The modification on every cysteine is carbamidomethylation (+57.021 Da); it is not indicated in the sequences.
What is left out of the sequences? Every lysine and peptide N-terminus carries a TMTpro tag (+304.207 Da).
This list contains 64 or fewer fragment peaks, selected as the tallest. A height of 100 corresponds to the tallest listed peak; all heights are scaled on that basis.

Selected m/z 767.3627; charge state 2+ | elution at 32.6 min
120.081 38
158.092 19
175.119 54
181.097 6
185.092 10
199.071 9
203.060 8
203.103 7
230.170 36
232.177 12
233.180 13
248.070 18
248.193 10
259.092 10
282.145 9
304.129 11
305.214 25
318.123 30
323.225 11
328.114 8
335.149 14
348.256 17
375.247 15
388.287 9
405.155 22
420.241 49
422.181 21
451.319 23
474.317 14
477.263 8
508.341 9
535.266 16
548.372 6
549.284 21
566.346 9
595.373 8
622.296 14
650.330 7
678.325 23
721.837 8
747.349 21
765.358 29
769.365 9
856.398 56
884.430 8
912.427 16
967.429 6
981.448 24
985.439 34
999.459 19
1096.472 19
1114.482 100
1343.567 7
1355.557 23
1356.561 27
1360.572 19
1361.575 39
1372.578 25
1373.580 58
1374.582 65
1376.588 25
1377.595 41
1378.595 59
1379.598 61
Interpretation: DEESFSLSCR (0.99)
Chemical formula: C57[13C]7H101N15[15N]2O24S
Cleavages seen: 9 of 9
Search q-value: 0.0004
From protein: DnaJ homolog subfamily C member 24 (Dnajc24, F1M2S2)
Residues: 106-115
Precursor neutral mass: 1532.711 Da
Peak assignments:
120.081 38 imm. F
158.092 19 y(1)-NH3
175.119 54 y(1)
181.097 6 none
185.092 10 none
199.071 9 none
203.060 8 none
203.103 7 none
230.170 36 none
232.177 12 none
233.180 13 none
248.070 18 int SC
248.193 10 none
259.092 10 int EE
282.145 9 none
304.129 11 none
305.214 25 cleaved tag
318.123 30 y(2)-NH3
323.225 11 none
328.114 8 none
335.149 14 y(2)
348.256 17 none
375.247 15 none
388.287 9 none
405.155 22 y(3)-NH3
420.241 49 b(1)
422.181 21 y(3)
451.319 23 none
474.317 14 none
477.263 8 none
508.341 9 none
535.266 16 y(4)
548.372 6 none
549.284 21 b(2)
566.346 9 none
595.373 8 none
622.296 14 y(5)
650.330 7 a(3)
678.325 23 b(3)
721.837 8 none
747.349 21 b(4)-H2O
765.358 29 b(4)
769.365 9 y(6)
856.398 56 y(7)
884.430 8 a(5)
912.427 16 b(5)
967.429 6 y(8)-H2O
981.448 24 b(6)-H2O
985.439 34 y(8)
999.459 19 b(6)
1096.472 19 y(9)-H2O
1114.482 100 y(9)
1343.567 7 none
1355.557 23 none
1356.561 27 none
1360.572 19 none
1361.575 39 none
1372.578 25 none
1373.580 58 none
1374.582 65 none
1376.588 25 none
1377.595 41 none
1378.595 59 none
1379.598 61 none

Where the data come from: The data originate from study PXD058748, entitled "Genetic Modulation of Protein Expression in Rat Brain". Species sampled: Rattus norvegicus. Conditions of this sample: material: whole brain. Protease for the digest: trypsin. The fragmentation method was HCD, and the measurements were made on Orbitrap Fusion.